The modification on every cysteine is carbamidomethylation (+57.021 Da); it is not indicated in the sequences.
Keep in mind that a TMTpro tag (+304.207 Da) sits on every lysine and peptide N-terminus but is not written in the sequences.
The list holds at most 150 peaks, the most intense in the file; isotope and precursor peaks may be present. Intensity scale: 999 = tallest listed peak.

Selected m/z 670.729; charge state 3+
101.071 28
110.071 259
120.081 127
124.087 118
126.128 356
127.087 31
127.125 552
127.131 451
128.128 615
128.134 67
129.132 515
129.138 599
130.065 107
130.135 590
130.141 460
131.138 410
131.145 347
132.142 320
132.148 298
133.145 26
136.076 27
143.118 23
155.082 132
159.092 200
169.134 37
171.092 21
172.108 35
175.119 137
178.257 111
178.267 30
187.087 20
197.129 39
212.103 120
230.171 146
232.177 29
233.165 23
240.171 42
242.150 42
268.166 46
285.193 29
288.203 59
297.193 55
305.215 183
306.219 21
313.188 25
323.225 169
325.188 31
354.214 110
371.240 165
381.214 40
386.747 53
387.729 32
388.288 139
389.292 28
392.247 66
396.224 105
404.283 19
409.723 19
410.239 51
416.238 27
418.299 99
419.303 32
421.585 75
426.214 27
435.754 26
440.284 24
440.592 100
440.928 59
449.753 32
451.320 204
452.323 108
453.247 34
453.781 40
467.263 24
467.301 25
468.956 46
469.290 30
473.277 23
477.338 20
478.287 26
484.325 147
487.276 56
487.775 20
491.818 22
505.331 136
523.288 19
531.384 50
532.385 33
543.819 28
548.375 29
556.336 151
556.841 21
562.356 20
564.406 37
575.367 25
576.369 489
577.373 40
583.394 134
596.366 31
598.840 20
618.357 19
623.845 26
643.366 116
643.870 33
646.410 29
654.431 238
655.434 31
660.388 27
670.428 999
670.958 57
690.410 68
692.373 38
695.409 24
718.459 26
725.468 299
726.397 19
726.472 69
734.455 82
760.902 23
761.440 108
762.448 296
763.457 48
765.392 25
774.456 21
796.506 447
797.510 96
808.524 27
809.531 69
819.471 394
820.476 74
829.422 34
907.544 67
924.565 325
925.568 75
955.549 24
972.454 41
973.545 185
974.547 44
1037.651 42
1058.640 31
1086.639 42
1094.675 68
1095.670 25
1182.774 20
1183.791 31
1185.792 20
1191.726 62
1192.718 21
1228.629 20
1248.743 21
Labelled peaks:
- reporter, 128.128
- reporter, 129.138
- reporter, 130.135
- reporter, 127.125
- reporter, 129.132
- b3, 576.369
- reporter, 130.141
- reporter, 127.131
- y8, 796.506
- reporter, 131.138
- b5, 819.471
- reporter, 126.128
- reporter, 131.145
- y9, 924.565
- reporter, 132.142
- y7, 725.468
- reporter, 132.148
- b4, 762.448
- y6, 654.431
- imm W, 159.092
- b7, 973.545
- intact tag, 305.215
- y3, 371.240
- y4, 484.325
- y1, 175.119
- b2, 505.331
- y5, 583.394
- internal GP, 155.082
- internal GPG, 212.103
- y3-NH3, 354.214
- internal PGLQ, 396.224
- y8 13C, 797.510
- a4, 734.455
- y9 13C, 925.568
- b5 13C, 820.476
- y7 13C, 726.472
- y11, 1094.675
- reporter, 128.134
- y9-NH3, 907.544
- b1, 392.247
- y12, 1191.726
- b4 13C, 763.457
- internal PGL, 268.166
- b7 13C, 974.547
- internal LQ, 242.150
- y10, 1037.651
- b8, 1086.639
- b3 13C, 577.373
- internal PV, 197.129
- internal PV-CO, 169.134
- a8, 1058.640
- y6 13C, 655.434
- internal GP-CO, 127.087
- internal GPGL, 325.188
- y12^2, 596.366
- a3, 548.375
- imm Q, 101.071
- reporter, 133.145
- y11 13C, 1095.670
- internal LQA, 313.188
- y4-NH3, 467.301
- internal PGLQA, 467.263
- intact tag 13C, 306.219
- y13, 1248.743
- a2, 477.338
What it could be:
#1 SLAWGPGLQAAAVLPVR 90%
Formula: C87[13C]7H153N23[15N]2O23 | Calculated monoisotopic mass: 2009.1747 Da | Intensity explained: 68% | From protein: Protein O-glucosyltransferase 3 (Poglut3, G5E897) | Protein's organism: Mus musculus | Measured neutral mass: 2009.165 Da

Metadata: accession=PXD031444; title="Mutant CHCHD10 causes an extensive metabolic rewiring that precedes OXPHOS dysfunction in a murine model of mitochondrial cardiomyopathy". Biological source: Mus musculus. Experimental condition: material: heart. The digest was prepared with trypsin. The mass spectrometer used was Orbitrap Fusion Lumos, with HCD as the fragmentation method.